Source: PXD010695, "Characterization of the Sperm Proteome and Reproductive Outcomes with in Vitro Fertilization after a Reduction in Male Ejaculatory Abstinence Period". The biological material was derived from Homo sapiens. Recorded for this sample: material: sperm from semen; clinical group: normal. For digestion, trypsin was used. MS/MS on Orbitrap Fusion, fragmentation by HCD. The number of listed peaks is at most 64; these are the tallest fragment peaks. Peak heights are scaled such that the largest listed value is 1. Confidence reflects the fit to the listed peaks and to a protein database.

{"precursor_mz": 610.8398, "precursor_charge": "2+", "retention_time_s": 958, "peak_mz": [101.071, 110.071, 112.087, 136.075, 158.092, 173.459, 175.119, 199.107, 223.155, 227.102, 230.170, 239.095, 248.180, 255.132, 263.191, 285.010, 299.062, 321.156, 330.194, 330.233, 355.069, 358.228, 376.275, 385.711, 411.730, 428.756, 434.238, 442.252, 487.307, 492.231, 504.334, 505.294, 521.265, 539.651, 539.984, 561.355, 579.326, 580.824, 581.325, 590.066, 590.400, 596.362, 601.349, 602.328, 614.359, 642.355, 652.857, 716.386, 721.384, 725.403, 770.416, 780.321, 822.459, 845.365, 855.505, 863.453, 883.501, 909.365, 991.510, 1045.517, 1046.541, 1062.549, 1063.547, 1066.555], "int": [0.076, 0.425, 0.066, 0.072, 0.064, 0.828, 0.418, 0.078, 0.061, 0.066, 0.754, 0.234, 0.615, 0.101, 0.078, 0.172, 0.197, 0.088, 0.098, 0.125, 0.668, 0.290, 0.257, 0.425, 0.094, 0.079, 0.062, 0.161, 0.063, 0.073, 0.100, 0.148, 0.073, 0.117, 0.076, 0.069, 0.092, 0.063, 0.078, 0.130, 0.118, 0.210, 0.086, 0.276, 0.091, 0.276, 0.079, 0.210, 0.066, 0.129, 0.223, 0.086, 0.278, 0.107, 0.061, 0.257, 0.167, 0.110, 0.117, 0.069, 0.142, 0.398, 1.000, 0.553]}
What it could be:
#1 [+229.1629]-QFHQLYR (99%)
Modifications: a TMT 6/10/11-plex tag on the N-terminus
Monoisotopic mass: 1219.6665 Da
Mass error: -1.2 ppm
Matched intensity: 38%
Backbone bonds with an ion: 6 of 6
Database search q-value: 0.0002
Source protein: Intraflagellar transport protein 27 homolog (IFT27, Q9BW83)
Residues: 170-176
Species: Homo sapiens
Neutral mass: 1219.665 Da
Peak identities: [(101.07, "Imm-Q"), (110.07, "Imm-H"), (112.09, "Imm-R-NH3"), (136.08, "Imm-Y"), (158.09, "y1-NH3"), (175.12, "y1"), (230.17, "cleaved tag"), (321.16, "y2-NH3"), (330.23, "a1"), (358.23, "b1"), (385.71, "b4^2"), (434.24, "y3-NH3"), (442.25, "b5^2"), (505.29, "b2"), (579.33, "y4"), (602.33, "parent-NH3^2"), (614.36, "a3"), (642.36, "b3"), (716.39, "y5"), (770.42, "b4"), (855.51, "a5"), (863.45, "y6"), (883.50, "b5")]